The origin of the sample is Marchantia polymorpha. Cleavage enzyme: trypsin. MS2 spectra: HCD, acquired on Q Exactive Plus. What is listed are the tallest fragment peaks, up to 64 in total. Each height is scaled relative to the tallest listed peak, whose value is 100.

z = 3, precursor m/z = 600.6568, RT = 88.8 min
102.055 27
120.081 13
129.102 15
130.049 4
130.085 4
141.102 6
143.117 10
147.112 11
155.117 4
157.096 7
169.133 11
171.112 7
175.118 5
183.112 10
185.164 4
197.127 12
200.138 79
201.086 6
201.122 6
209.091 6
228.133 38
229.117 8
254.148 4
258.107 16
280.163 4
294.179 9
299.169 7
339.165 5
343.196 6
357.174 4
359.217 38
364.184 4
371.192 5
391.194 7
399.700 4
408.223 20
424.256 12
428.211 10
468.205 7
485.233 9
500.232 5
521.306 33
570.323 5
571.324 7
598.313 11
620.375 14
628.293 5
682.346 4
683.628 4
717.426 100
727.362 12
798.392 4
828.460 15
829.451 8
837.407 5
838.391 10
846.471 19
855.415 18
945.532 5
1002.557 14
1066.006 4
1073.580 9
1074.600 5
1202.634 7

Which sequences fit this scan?
1. NIAEGIEAGVEPVLNFK 99%

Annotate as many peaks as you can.
147.112 = y1; 294.179 = y2; 408.223 = y3; 521.306 = y4; 620.375 = y5; 717.426 = y6; 359.217 = y6^2; 846.471 = y7; 945.532 = y8; 1002.557 = y9; 1073.580 = y10; 1202.634 = y11; 228.133 = b2; 299.169 = b3; 428.211 = b4; 485.233 = b5; 598.313 = b6; 727.362 = b7; 798.392 = b8; 855.415 = b9; 129.102 = y1-H2O; 130.085 = y1-NH3; 391.194 = y3-NH3; 828.460 = y7-H2O; 829.451 = y7-NH3; 468.205 = b5-NH3; 837.407 = b9-H2O; 838.391 = b9-NH3; 200.138 = a2; 570.323 = a6; 143.117 = GI-CO internal; 157.096 = GV internal; 169.133 = PV-CO internal; 171.112 = GI internal; 197.127 = PV internal; 201.086 = AE internal; 201.122 = VE-CO internal; 229.117 = VE internal; 258.107 = AEG internal; 357.174 = EAGV internal; 371.192 = IAEG internal; 424.256 = PVLN internal; 571.324 = PVLNF internal; 102.055 = immonium E; 120.081 = immonium F